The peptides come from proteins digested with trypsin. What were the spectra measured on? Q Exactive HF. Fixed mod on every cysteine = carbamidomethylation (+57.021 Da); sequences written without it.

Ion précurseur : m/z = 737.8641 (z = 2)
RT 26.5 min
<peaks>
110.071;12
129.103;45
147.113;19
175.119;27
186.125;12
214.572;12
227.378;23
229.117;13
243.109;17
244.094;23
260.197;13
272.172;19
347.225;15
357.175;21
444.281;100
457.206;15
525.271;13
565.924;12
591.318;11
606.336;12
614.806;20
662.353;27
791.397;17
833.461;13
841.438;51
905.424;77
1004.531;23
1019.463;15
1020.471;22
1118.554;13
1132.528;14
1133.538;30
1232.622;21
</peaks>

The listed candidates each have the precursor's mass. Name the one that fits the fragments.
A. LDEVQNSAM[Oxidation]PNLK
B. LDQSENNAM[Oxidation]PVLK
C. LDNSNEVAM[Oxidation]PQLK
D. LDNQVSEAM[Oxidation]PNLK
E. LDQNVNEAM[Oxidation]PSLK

Choice E, LDQNVNEAM[Oxidation]PSLK. Matched b and y fragment ions: 3 for A, 5 for B, 3 for C, 4 for D and 11 for E.

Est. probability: 0.99
Identified fragments: 147.113 is y1, 260.197 is y2, 347.225 is y3, 444.281 is y4, 591.318 is y5, 662.353 is y6, 791.397 is y7, 905.424 is y8, 1118.554 is y10, 229.117 is b2, 357.175 is b3, 129.103 is y1-H2O, 841.438 is y8-CH4SO, 614.806 is y11-H2O++, 243.109 is int QN, 244.094 is int DQ, 457.206 is int DQNV